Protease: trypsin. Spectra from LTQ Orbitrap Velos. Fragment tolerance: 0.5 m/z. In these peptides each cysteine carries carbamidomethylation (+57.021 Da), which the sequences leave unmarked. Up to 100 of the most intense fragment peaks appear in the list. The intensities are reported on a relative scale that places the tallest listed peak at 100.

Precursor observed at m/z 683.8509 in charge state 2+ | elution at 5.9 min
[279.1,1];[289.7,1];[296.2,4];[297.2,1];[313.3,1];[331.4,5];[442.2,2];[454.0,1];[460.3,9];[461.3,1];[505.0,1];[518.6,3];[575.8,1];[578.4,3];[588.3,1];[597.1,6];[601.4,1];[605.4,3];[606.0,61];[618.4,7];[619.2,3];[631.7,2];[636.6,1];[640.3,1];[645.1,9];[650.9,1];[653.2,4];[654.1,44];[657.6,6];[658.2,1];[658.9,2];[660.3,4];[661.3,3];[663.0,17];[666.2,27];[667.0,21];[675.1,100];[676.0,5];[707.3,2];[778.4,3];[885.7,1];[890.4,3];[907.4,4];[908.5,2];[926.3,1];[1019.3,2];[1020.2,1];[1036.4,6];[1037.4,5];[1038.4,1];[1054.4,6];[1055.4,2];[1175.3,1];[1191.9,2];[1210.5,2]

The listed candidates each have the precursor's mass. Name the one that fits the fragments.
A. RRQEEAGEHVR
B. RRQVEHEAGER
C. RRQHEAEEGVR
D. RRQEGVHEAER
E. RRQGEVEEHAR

Answer: C
Matched b and y ions stand at 6 for A, 6 for B, 16 for C, 6 for D and 6 for E.

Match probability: 99%
What each peak is: b2-NH3 = 296.2, y3 = 331.4, y4 = 460.3, y4 isotope = 461.3, b4 = 578.4, y10++ = 606.0, y6 = 660.3, parent-H2O++ = 675.1, b5 = 707.3, b6 = 778.4, b7-NH3 = 890.4, b7 = 907.4, y9 = 1054.4, y9 isotope = 1055.4